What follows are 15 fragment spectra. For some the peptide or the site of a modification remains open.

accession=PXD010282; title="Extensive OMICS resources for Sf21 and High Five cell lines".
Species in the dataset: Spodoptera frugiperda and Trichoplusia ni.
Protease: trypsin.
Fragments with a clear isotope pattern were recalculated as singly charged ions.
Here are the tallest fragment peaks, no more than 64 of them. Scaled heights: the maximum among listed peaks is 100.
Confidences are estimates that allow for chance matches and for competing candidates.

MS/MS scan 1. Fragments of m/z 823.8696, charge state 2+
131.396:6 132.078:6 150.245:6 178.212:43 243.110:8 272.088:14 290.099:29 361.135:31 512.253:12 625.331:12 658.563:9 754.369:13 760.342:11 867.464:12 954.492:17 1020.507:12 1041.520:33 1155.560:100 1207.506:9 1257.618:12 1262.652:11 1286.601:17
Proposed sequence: SSDAMNSSIEISSYR
P(correct): 0.99
Could also be: -
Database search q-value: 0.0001
From protein: Nuclear cap-binding protein subunit 2 (LOC113492717, A0A7E5VD08)
Protein's organism: Trichoplusia ni
Peak assignments:
* 272.088 = b3-H2O+
* 290.099 = b3+
* 361.135 = b4+
* 512.253 = y4+
* 625.331 = y5+
* 754.369 = y6+
* 867.464 = y7+
* 954.492 = y8+
* 1041.520 = y9+
* 1155.560 = y10+
* 1286.601 = y11+

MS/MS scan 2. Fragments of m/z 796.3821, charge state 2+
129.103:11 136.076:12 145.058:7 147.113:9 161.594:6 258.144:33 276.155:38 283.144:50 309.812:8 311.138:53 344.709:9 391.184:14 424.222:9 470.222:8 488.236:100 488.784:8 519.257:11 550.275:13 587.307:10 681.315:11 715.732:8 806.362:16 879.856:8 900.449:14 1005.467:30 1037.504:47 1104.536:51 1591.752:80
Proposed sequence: YFIMHNAQVPDEK
P(correct): 0.98
Could also be: -
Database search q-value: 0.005
From protein: Prostaglandin E synthase 2 (LOC113494009, A0A7E5VI91)
Protein's organism: Trichoplusia ni
Peak assignments:
* 129.103 = y1-H2O+
* 136.076 = imm. Y
* 147.113 = y1+
* 258.144 = y2-H2O+
* 276.155 = y2+
* 283.144 = a2+
* 311.138 = b2+
* 391.184 = y3+
* 424.222 = b3+
* 470.222 = y4-H2O+
* 488.236 = y4+
* 519.257 = y9++
* 587.307 = y5+
* 806.362 = b6+
* 900.449 = y8+
* 1005.467 = b8+
* 1037.504 = y9+
* 1104.536 = b9+
* 1591.752 = parent+

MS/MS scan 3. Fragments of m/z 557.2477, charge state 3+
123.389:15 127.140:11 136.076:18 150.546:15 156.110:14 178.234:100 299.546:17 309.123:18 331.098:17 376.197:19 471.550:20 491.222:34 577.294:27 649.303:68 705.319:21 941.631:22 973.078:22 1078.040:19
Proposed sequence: M(ox)PTGFVMANDVDNSR
P(correct): 0.65
Could also be: MPTGFVM(ox)ANDVDNSR, 0.25
Peak assignments, taking the likeliest candidate:
* 376.197 = y3+
* 491.222 = y4+
* 649.303 = b6+
* 705.319 = y6+

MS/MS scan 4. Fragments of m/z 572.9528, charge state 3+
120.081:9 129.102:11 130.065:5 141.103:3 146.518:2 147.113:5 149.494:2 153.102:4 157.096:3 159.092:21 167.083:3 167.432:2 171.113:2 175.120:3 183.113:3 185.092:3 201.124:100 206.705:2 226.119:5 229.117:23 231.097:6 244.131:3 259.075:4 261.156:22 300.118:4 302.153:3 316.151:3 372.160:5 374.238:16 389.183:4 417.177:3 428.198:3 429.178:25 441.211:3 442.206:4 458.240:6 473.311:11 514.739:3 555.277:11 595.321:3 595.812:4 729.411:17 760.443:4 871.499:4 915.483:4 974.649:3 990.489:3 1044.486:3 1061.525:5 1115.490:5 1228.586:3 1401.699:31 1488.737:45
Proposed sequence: DLSPDKADDWTVINK
P(correct): 0.99
Could also be: -
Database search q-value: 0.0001
From protein: Sequestosome-1-like isoform X1 (LOC113496361, A0A7E5VT66)
Protein's organism: Trichoplusia ni
Peak assignments:
* 129.102 = y1-H2O+
* 147.113 = y1+
* 157.096 = int SP-CO
* 159.092 = imm. W
* 167.083 = int SP-H2O
* 185.092 = int SP
* 201.124 = a2+
* 229.117 = b2+
* 244.131 = y2-NH3+
* 261.156 = y2+
* 300.118 = int SPD
* 316.151 = b3+
* 374.238 = y3+
* 473.311 = y4+
* 595.321 = y10++
* 760.443 = y6+
* 990.489 = y8+
* 1044.486 = y9-NH3+
* 1061.525 = y9+
* 1401.699 = y12+
* 1488.737 = y13+

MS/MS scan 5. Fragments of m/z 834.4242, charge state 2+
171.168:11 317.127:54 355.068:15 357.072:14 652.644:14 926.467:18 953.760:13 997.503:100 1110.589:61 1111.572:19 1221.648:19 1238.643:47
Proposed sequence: AMNIQLATSEISSFR
P(correct): 0.90
Could also be: -
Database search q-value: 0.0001
From protein: THO complex subunit 4 isoform X1 (LOC113499040, A0A7E5W3G4)
Protein's organism: Trichoplusia ni
Peak assignments:
* 317.127 = b3+
* 926.467 = y8+
* 997.503 = y9+
* 1110.589 = y10+
* 1238.643 = y11+

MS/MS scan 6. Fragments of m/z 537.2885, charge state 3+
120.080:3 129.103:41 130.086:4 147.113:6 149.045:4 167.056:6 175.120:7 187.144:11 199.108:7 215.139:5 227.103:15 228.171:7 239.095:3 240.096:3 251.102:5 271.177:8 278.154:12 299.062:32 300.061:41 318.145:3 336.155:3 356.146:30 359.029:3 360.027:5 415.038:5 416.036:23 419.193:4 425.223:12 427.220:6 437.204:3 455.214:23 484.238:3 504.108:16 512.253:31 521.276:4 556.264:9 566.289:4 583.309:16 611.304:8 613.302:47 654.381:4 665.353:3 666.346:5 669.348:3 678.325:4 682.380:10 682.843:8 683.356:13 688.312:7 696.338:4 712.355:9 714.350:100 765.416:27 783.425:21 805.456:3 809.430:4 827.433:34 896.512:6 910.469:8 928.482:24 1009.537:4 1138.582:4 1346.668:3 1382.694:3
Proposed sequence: VKPEEVTLTTSFMK
P(correct): 0.99
Could also be: -
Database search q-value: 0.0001
From protein: Small ribosomal subunit protein mS29 (LOC113496668, A0A7E5VUE2)
Protein's organism: Trichoplusia ni
Peak assignments:
* 120.080 = imm. F
* 129.103 = y1-H2O+
* 130.086 = y1-NH3+
* 147.113 = y1+
* 187.144 = int TL-CO
* 199.108 = int PE-CO
* 215.139 = int TL
* 227.103 = int PE
* 228.171 = b2+
* 278.154 = y2+
* 318.145 = int TSF-H2O
* 336.155 = int TSF
* 356.146 = int PEE
* 425.223 = y3+
* 437.204 = int TTSF
* 455.214 = int PEEV
* 484.238 = int KPEE
* 512.253 = y4+
* 556.264 = int PEEVT
* 566.289 = b5-NH3+
* 583.309 = b5+
* 613.302 = y5+
* 654.381 = a6+
* 665.353 = b6-NH3+
* 669.348 = int PEEVTL
* 682.380 = b6+
* 682.843 = y12-H2O++
* 696.338 = y6-H2O+
* 714.350 = y6+
* 765.416 = b7-H2O+
* 783.425 = b7+
* 809.430 = y7-H2O+
* 827.433 = y7+
* 896.512 = b8+
* 910.469 = y8-H2O+
* 928.482 = y8+
* 1009.537 = y9-H2O+
* 1138.582 = y10-H2O+
* 1382.694 = y12+

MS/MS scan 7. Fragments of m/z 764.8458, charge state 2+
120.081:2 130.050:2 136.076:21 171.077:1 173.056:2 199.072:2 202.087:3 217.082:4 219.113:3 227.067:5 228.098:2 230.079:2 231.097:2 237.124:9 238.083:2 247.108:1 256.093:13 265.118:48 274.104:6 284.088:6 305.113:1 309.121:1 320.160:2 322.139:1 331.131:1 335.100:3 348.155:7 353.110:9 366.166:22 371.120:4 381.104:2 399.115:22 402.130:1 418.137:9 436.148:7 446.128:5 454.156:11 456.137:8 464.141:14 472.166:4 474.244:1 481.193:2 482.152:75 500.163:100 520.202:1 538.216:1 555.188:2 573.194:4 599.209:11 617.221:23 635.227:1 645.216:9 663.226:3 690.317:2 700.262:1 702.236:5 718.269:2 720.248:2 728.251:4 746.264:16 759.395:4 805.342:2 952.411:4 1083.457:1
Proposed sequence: IAFNMFDTDGNQR
P(correct): 0.90
Could also be: -
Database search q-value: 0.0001
Peak assignments:
* 120.081 = imm. F
* 474.244 = y4+
* 690.317 = y6+
* 805.342 = y7+
* 952.411 = y8+
* 1083.457 = y9+

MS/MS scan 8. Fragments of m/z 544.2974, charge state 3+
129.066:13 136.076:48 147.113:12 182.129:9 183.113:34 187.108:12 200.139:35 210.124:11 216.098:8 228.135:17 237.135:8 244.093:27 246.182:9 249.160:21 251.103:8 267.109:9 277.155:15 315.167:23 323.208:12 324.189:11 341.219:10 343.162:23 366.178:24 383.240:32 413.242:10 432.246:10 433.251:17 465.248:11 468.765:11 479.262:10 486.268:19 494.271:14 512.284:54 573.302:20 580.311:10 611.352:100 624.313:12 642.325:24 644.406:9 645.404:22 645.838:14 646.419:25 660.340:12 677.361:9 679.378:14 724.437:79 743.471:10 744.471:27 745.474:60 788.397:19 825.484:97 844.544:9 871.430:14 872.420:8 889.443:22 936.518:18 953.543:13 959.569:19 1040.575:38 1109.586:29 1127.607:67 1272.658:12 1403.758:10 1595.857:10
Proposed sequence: QVLYSSQTLVEHVK
P(correct): 0.99
Could also be: -
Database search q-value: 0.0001
Peak assignments:
* 136.076 = imm. Y
* 147.113 = y1+
* 200.139 = a2+
* 210.124 = b2-H2O+
* 216.098 = int SQ
* 228.135 = b2+
* 237.135 = int HV
* 246.182 = y2+
* 249.160 = int LY-CO
* 251.103 = int YS
* 267.109 = int EH
* 277.155 = int LY
* 323.208 = b3-H2O+
* 324.189 = b3-NH3+
* 341.219 = b3+
* 366.178 = int VEH
* 383.240 = y3+
* 413.242 = y7++
* 465.248 = int VEHV
* 468.765 = y8-NH3++
* 479.262 = int LVEH
* 486.268 = b4-H2O+
* 494.271 = y4-H2O+
* 512.284 = y4+
* 573.302 = b5-H2O+
* 611.352 = y5+
* 645.838 = y11++
* 660.340 = b6-H2O+
* 724.437 = y6+
* 788.397 = b7-H2O+
* 825.484 = y7+
* 889.443 = b8-H2O+
* 936.518 = y8-NH3+
* 953.543 = y8+
* 1040.575 = y9+
* 1109.586 = y10-H2O+
* 1127.607 = y10+
* 1272.658 = y11-H2O+
* 1403.758 = y12+

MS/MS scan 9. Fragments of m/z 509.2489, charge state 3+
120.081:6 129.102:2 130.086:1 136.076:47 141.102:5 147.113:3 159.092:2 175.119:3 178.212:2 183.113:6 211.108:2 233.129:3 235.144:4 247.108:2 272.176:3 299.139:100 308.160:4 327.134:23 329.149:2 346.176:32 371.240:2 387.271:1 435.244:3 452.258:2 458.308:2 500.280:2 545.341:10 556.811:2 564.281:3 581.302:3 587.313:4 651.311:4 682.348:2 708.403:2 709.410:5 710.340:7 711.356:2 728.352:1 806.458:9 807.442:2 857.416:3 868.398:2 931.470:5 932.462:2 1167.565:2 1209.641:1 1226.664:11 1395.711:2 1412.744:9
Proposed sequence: EALREEFSELM(ox)R
P(correct): 0.90
Could also be: -
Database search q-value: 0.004
From protein: Dynamin-like GTPase OPA1, mitochondrial (LOC113505491, A0A7E5WU03)
Protein's organism: Trichoplusia ni
Peak assignments:
* 120.081 = imm. F
* 175.119 = y1+
* 371.240 = y3-CH4SO+
* 435.244 = y3+
* 452.258 = b4-H2O+
* 500.280 = y4-CH4SO+
* 564.281 = y4+
* 581.302 = b5-H2O+
* 587.313 = y5-CH4SO+
* 651.311 = y5+
* 710.340 = b6-H2O+
* 728.352 = b6+
* 857.416 = b7-H2O+

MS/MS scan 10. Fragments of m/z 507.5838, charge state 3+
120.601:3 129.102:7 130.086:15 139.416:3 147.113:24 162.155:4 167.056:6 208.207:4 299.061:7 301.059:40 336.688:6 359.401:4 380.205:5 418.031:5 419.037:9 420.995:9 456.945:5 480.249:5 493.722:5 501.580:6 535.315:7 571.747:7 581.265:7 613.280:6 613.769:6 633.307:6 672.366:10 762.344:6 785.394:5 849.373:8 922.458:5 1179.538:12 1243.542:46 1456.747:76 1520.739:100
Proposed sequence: RDLTM(ox)ESHSSTLK
P(correct): 0.90
Could also be: -
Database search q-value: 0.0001
From protein: FAS-associated factor 1 isoform X1 (LOC113502954, A0A7E5WIJ1)
Protein's organism: Trichoplusia ni
Peak assignments:
* 129.102 = y1-H2O+
* 130.086 = y1-NH3+
* 147.113 = y1+
* 336.688 = y6++
* 380.205 = y7++
* 493.722 = b8++
* 501.580 = parent-H2O+++
* 535.315 = y5+
* 571.747 = b10-H2O++
* 633.307 = b5+
* 672.366 = y6+
* 762.344 = b6+
* 849.373 = b7+
* 1243.542 = b11-H2O+
* 1520.739 = parent+

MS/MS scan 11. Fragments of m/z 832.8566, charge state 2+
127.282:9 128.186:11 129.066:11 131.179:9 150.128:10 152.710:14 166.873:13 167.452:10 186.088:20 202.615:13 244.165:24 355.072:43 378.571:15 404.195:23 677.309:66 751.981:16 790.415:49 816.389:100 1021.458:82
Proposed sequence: GQDDEVMNVSWC(cam)PK
P(correct): 0.90
Could also be: -
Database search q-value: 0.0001
From protein: Gem-associated protein 5-like (LOC113507272, A0A7E5WYK4)
Protein's organism: Trichoplusia ni
Peak assignments:
* 186.088 = b2+
* 244.165 = y2+
* 404.195 = y3+
* 677.309 = y5+
* 1021.458 = y8+

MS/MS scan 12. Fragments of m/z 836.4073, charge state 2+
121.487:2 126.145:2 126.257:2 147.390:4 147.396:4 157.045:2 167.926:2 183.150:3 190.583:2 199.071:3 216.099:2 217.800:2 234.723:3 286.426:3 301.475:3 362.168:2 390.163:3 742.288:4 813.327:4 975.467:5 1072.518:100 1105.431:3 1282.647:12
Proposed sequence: SSQSPIPPTESDDAIK
P(correct): 0.60
Could also be: none of these, 0.40
Peak assignments:
* 216.099 = int SQ
* 362.168 = a4+
* 390.163 = b4+
* 975.467 = y9+
* 1072.518 = y10+
* 1282.647 = y12+

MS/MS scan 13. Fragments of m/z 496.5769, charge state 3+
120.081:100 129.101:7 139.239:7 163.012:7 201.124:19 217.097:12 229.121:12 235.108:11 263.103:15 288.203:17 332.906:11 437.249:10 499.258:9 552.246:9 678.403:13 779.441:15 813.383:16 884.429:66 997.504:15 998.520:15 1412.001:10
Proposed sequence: FDDILADDHLWK
P(correct): 0.90
Could also be: -
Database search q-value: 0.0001
From protein: F-box/WD repeat-containing protein 9-like isoform X1 (LOC113502021, A0A7E5WFJ1)
Protein's organism: Trichoplusia ni
Peak assignments:
* 120.081 = imm. F
* 129.101 = y1-H2O+
* 235.108 = a2+
* 263.103 = b2+
* 499.258 = y8++
* 813.383 = y6+
* 884.429 = y7+
* 997.504 = y8+

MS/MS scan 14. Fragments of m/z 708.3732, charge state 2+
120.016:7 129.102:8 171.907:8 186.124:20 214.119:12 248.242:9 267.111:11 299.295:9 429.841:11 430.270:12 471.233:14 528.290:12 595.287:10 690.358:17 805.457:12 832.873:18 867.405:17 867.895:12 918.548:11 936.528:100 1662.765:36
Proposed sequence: NVEHPNLHLNTK
P(correct): 0.90
Could also be: -
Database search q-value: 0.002
From protein: Arf-GAP with Rho-GAP domain, ANK repeat and PH domain-containing protein 2 (LOC113508587, A0A7E5X2S6)
Protein's organism: Trichoplusia ni
Peak assignments:
* 129.102 = y1-H2O+
* 186.124 = a2+
* 214.119 = b2+
* 267.111 = int EH
* 471.233 = b8++
* 528.290 = y9-H2O++
* 936.528 = y8+

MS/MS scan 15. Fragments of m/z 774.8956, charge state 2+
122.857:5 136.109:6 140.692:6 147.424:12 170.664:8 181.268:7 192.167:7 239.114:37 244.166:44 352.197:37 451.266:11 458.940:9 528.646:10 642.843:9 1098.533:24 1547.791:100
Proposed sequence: THLVHEIMESQPK
P(correct): 0.90
Could also be: -
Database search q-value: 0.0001
From protein: Dystrotelin-like (LOC113505618, A0A7E5WTP9)
Protein's organism: Trichoplusia ni
Peak assignments:
* 239.114 = b2+
* 244.166 = y2+
* 352.197 = b3+
* 451.266 = b4+
* 1098.533 = y9+